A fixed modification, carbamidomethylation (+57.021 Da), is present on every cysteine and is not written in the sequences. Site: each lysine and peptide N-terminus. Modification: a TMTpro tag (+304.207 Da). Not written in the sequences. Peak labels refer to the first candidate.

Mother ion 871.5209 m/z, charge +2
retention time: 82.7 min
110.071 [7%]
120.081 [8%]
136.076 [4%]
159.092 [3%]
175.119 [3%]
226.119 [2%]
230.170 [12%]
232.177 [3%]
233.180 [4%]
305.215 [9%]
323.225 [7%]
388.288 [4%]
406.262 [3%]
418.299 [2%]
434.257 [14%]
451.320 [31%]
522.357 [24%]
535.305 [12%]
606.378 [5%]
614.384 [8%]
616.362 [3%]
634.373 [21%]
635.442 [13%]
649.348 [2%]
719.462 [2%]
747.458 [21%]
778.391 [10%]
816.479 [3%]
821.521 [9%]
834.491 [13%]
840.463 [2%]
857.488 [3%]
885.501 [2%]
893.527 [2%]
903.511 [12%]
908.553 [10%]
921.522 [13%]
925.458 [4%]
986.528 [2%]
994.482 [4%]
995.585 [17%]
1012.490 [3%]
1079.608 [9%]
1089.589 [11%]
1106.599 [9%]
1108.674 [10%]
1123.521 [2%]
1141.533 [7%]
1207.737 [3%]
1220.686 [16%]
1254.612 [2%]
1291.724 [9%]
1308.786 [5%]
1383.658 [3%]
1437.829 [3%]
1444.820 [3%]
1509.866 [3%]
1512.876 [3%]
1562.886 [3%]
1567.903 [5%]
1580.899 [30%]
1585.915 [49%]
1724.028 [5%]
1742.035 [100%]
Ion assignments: {"159.092": "imm(W)", "305.215": "intact tag", "406.262": "a1+", "434.257": "b1+", "451.320": "y1+", "522.357": "y2+", "535.305": "b2+", "606.378": "a3+", "616.362": "b3-H2O+", "634.373": "b3+", "635.442": "y3+", "719.462": "a4+", "747.458": "b4+", "816.479": "b5-H2O+", "821.521": "y4+", "834.491": "b5+", "893.527": "a6+", "903.511": "b6-H2O+", "908.553": "y5+", "921.522": "b6+", "995.585": "y6+", "1089.589": "b7-H2O+", "1108.674": "y7+", "1207.737": "y8+", "1220.686": "b8+", "1291.724": "b9+", "1308.786": "y9+", "1742.035": "p+"}
Putative IDs: {"ETVLSSWIAK": "high"}
Modified residues: only the fixed ones
Elemental formula: C68[13C]14H134N14[15N]4O22
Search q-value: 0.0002
Order taken from the database: none

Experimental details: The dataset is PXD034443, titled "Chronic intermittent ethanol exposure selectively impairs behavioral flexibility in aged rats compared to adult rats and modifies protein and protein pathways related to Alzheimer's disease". The sample analysed here came from Rattus norvegicus. Recorded for this sample: material: hippocampus; time: young adult (8 weeks old at start); tmt mix: ethanol gavage and water gavage rats; fraction: 14. Enzyme used for proteolysis: trypsin. Acquisition instrument: Q Exactive HF.